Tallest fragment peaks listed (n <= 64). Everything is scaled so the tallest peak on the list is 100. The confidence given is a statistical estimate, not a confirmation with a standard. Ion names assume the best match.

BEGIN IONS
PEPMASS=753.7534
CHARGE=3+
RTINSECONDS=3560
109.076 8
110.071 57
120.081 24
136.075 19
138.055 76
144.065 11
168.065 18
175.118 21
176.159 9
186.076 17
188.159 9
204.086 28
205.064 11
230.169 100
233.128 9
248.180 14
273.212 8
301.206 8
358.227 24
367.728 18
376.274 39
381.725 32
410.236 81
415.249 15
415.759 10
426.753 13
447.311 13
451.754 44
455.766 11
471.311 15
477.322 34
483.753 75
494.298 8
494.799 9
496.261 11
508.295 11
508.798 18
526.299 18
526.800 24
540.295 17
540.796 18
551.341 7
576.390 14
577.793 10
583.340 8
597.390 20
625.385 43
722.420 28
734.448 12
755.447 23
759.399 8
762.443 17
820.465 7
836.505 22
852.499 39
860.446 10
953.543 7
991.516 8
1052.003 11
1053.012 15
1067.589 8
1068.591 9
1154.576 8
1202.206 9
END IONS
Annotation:
- imm(H), 110.07
- imm(Y), 136.08
- internal GM(+15.99), 205.06
- whole tag, 230.17
- b1, 358.23
- y1, 376.27
- b5++, 381.73
- b6++, 410.24
- b2, 415.25
- y5++, 426.75
- y2, 477.32
- b7++, 483.75
- b8++, 540.30
- b8++ isotope, 540.80
- y3, 576.39
- a4, 597.39
- b4, 625.39
- y4-NH3, 722.42
- a5, 734.45
- b5, 762.44
- y5, 852.50
- y6, 953.54
- y7, 1067.59
- y7 isotope, 1068.59
Call: (+229.16)-QGPLHGM(+15.99)LINTP(+15.99)YVTK(+229.16) (prob. 0.45)
Neutral mass: 2258.238 Da

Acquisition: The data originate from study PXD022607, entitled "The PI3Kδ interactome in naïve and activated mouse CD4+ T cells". Origin (species): Mus musculus. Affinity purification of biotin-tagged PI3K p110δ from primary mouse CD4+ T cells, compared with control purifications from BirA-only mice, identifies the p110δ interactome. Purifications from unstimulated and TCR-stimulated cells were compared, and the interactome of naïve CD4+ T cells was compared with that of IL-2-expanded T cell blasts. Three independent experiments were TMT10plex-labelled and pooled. Conditions of this sample: material: CD4+ T cell blasts; extract: streptavidin affinity purification; mixed: p110δ-AviTag vs control pull-down, unstimulated vs TCR-stimulated. Digestion enzyme: trypsin. Instrument = Q Exactive Plus; fragmentation = HCD.